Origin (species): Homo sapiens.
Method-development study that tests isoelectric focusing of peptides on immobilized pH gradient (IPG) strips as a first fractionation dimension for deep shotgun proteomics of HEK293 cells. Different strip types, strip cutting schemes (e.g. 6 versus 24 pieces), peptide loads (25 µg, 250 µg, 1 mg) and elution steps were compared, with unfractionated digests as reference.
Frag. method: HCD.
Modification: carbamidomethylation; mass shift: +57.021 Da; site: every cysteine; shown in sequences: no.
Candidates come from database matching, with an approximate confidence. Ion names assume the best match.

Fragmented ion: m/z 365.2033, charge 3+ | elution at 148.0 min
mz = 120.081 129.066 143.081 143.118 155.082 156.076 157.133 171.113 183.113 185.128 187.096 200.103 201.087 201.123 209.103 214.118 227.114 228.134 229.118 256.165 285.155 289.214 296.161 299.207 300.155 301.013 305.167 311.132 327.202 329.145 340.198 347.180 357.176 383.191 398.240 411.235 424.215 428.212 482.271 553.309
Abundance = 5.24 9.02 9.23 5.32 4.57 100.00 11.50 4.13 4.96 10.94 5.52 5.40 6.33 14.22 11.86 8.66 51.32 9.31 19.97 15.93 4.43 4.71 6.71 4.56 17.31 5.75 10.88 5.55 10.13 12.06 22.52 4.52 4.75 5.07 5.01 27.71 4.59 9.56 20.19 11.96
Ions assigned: 156.076 y1+ | 227.114 y2+ | 340.198 y3+ | 411.235 y4+ | 482.271 y5+ | 553.309 y6+ | 129.066 b2+ | 228.134 b3+ | 357.176 b4+ | 428.212 b5+ | 209.103 y2-H2O+ | 143.081 int(AA) | 143.118 int(AV-CO) | 157.133 int(AL-CO) | 171.113 int(AV) | 185.128 int(AL) | 201.087 int(EA) | 201.123 int(VE-CO) | 214.118 int(AAA) | 229.118 int(VE) | 256.165 int(ALA) | 300.155 int(AVE) | 327.202 int(ALAA)
Best candidate: GAVEALAAALAH (99%)
Chemical formula: C48H80N14O15 | Theoretical neutral mass: 1092.5928 Da | Observed mass: 1092.588 Da | Residues whose order the peaks leave open: G1-A2